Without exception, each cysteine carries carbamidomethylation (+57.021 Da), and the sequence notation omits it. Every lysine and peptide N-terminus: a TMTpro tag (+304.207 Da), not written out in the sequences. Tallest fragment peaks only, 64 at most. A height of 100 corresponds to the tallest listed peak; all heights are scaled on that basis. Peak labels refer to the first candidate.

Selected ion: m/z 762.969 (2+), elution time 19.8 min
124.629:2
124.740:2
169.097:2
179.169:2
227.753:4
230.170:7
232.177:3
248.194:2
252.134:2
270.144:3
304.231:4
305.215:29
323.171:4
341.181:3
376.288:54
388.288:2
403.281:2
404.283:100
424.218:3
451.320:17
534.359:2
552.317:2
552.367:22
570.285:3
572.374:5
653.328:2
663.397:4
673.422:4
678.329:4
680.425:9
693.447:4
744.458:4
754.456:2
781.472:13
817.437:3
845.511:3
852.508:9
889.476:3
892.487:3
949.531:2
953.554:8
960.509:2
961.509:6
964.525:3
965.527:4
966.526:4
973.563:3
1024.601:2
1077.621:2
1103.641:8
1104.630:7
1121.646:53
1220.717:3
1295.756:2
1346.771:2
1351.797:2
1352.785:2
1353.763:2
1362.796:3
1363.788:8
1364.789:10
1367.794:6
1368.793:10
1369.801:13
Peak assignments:
m/z 451.32: y1
m/z 552.37: y2
m/z 680.43: y3
m/z 781.47: y4
m/z 852.51: y5
m/z 953.55: y6
m/z 1024.60: y7
m/z 1121.65: y8
m/z 404.28: b1
m/z 572.37: b3
m/z 673.42: b4
m/z 744.46: b5
m/z 845.51: b6
m/z 973.56: b7
m/z 534.36: y2-H2O
m/z 663.40: y3-NH3
m/z 1103.64: y8-H2O
m/z 1104.63: y8-NH3
m/z 552.32: y8-H2O²⁺
m/z 376.29: a1
m/z 754.46: parent-NH3²⁺
m/z 169.10: int PA
m/z 252.13: int PAT-H2O
m/z 270.14: int PAT
m/z 341.18: int PATA
m/z 570.29: int PATATQ
m/z 305.22: cleaved tag
Possible peptides:
#1 VPATATQTK, near certain
Modifications: only the fixed ones
Matched intensity: 72%
Bonds covered: 8 of 8
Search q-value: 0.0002
Protein: Nuclear factor related to kappa-B-binding protein (NFRKB, Q6P4R8)
Residues: 838-846
Taxon: Homo sapiens
Residues whose order the peaks leave open: none

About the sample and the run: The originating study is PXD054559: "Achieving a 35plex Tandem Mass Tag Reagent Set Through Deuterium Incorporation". Taxon: Homo sapiens. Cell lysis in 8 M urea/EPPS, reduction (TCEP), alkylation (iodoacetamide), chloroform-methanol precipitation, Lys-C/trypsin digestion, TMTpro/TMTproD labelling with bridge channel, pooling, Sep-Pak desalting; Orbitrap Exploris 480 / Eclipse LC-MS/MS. Sample details: material: cells. The peptides result from digestion with trypsin. Ions fragmented via HCD.